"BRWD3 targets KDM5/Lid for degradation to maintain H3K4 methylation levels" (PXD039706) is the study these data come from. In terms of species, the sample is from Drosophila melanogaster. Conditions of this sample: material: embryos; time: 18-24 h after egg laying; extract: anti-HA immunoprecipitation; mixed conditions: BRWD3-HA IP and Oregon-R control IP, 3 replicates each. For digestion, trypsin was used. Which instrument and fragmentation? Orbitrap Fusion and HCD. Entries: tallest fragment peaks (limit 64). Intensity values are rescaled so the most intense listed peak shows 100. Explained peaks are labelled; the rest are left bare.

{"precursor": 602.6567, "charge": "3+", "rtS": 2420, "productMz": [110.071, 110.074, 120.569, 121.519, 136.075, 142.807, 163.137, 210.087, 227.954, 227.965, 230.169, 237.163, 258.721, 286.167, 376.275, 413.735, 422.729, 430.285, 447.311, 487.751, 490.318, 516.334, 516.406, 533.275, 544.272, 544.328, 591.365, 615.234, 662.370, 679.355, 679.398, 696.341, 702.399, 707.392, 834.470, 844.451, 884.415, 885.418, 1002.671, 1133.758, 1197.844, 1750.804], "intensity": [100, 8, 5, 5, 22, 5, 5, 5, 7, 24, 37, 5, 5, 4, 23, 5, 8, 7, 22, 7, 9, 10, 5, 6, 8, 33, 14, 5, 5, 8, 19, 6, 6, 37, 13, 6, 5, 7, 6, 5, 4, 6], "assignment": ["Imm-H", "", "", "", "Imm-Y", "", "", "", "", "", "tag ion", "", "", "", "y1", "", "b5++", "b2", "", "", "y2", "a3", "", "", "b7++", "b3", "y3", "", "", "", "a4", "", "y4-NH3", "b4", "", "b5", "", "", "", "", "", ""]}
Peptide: [+229.1629]-SLNYHENQTNK[+229.1629] [firm, 99%]
PTMs: a TMT 6/10/11-plex tag on the N-terminus and a TMT 6/10/11-plex tag on K11 | Molecular formula: C72[13C]8H126N20[15N]2O25 | Calculated mass: 1804.9474 Da | Precursor error: +0.5 ppm | Bonds covered: 8 of 10 | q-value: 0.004 | Taxon: Drosophila melanogaster